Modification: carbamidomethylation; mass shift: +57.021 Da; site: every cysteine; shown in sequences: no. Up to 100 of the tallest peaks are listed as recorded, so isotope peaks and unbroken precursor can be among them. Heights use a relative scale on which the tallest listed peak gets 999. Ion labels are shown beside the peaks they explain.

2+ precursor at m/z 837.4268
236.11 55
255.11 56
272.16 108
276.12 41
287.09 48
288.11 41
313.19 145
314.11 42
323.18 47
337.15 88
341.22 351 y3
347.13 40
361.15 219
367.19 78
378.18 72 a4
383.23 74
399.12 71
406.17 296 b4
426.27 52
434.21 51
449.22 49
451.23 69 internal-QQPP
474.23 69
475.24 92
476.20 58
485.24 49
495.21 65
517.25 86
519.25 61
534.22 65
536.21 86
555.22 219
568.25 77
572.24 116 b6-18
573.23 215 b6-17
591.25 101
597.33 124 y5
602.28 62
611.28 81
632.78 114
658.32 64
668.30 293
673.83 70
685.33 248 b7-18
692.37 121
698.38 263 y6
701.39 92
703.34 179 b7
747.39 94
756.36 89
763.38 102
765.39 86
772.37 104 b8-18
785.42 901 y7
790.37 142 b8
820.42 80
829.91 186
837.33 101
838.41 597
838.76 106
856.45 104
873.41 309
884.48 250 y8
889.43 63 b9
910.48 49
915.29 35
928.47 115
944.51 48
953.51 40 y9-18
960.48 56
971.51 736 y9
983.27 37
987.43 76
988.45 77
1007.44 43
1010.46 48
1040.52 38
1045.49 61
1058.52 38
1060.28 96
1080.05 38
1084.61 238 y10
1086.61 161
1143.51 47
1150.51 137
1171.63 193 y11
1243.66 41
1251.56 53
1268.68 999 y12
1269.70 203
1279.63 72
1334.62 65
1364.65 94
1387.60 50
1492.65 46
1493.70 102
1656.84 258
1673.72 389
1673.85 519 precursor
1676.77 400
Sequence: SFGNPSISVSTQQPPK
Est. probability: 99%
Chemical formula: C73H116N20O25
Explained intensity: 43%
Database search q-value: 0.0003
Taxon: Homo sapiens

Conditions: Source organism: Homo sapiens. The protease used was trypsin. Source instrument: timsTOF Pro. Note that fragments of known charge are reported as if singly charged.